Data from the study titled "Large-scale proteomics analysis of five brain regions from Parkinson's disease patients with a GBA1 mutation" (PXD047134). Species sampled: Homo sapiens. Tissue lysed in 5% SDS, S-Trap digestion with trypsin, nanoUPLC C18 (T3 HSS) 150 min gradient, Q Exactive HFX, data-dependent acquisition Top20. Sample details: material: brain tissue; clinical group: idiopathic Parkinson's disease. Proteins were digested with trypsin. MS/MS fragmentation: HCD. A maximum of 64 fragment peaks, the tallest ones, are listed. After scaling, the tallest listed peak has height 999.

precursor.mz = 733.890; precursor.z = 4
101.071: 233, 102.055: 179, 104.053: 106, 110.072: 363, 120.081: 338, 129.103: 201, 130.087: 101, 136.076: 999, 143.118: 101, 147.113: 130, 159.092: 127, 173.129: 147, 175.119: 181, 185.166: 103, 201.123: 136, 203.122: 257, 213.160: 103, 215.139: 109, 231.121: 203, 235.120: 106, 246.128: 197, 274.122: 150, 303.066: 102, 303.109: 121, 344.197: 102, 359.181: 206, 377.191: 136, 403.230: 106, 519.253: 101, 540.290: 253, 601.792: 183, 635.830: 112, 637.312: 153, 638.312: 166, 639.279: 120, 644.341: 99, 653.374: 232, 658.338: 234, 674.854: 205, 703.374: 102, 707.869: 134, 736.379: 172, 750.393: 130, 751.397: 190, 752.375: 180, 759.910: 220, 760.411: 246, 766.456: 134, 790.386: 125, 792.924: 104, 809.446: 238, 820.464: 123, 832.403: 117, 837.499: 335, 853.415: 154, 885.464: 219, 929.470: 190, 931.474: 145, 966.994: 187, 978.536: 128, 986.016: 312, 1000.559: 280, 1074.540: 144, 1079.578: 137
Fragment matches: 147.113 [y_1], 403.230 [y_3], 540.290 [y_4], 653.374 [y_5], 766.456 [y_6], 837.499 [y_7], 1000.559 [y_8], 674.854 [y_11^2+], 759.910 [y_13^2+], 809.446 [y_14^2+], 377.191 [b_3], 832.403 [b_7], 601.792 [b_10^2+], 658.338 [b_11^2+], 707.869 [b_12^2+], 736.379 [b_13^2+], 792.924 [b_14^2+], 885.464 [b_16^2+], 966.994 [b_17^2+], 929.470 [b_24^3+], 129.103 [y_1-H2O], 130.087 [y_1-NH3], 820.464 [y_7-NH3], 751.397 [y_13-NH3^2+], 986.016 [y_17-NH3^2+], 185.166 [LV-CO internal], 213.160 [LV internal], 235.120 [HP internal], 101.071 [imm. Q], 102.055 [imm. E], 110.072 [imm. H], 136.076 [imm. Y], 760.411 [y_13^2+ M+1]
Suggested sequence: (-17.03)-QKHPDKDLEQLVGIANYYALLHQQK
Chance of being right: 0.99
Next best: none found
Mods: cyclisation to pyroglutamate on the N-terminus | Cleavages seen: 15 of 24 | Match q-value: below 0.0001 | Protein: Sodium/calcium exchanger 2 (SLC8A2, Q9UPR5) | Taxon: Homo sapiens | Residues whose order the peaks leave open: Q1-H3, P4-D7, L8-Q10, A15-N16